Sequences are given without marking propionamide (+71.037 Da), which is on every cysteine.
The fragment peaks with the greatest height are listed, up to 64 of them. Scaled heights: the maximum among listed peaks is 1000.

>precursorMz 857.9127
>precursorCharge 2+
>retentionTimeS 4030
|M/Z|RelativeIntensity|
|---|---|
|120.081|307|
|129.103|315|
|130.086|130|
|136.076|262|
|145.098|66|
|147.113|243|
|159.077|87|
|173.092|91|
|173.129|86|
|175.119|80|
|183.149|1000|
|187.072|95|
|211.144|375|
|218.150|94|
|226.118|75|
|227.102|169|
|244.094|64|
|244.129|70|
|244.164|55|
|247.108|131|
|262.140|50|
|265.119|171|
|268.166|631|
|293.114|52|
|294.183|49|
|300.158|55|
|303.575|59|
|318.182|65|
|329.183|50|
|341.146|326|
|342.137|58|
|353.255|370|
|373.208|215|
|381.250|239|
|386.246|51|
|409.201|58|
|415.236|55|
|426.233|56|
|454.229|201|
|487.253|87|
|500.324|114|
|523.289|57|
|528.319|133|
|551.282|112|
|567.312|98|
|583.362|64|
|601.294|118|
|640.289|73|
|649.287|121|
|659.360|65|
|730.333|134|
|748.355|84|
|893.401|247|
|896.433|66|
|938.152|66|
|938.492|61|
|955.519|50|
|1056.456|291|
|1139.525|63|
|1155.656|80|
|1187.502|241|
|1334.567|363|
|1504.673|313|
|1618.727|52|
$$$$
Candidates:
1. PIGLFMYYENNPEK - 0.99
Modifications: none | Calculated mass: 1713.8072 Da | Precursor mass error: +2.1 ppm | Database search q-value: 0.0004 | From protein: Acyl-coenzyme A synthetase ACSM1, mitochondrial (ACSM1, Q9BEA2) | Residues: 425-438 | Protein's organism: Bos taurus | Measured neutral mass: 1713.811 Da | Order taken from the database: P1-I2, P12-E13
Assigned peaks: 147.113 (y1) | 373.208 (y3) | 487.253 (y4) | 601.294 (y5) | 730.333 (y6) | 893.401 (y7) | 1056.456 (y8) | 1187.502 (y9) | 1334.567 (y10) | 1504.673 (y12) | 211.144 (b2) | 268.166 (b3) | 381.250 (b4) | 528.319 (b5) | 659.360 (b6) | 129.103 (y1-18) | 130.086 (y1-17) | 183.149 (a2) | 353.255 (a4) | 500.324 (a5) | 227.102 (int. PE) | 244.094 (int. EN) | 265.119 (int. YE-28) | 293.114 (int. YE) | 318.182 (int. GLF) | 341.146 (int. NPE) | 120.081 (imm(F)) | 136.076 (imm(Y))

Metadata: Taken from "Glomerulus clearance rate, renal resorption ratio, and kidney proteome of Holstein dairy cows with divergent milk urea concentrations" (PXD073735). Sampled organism(s): Bos taurus. Protein digestion was performed with trypsin. For these measurements the instrument was Q Exactive HF.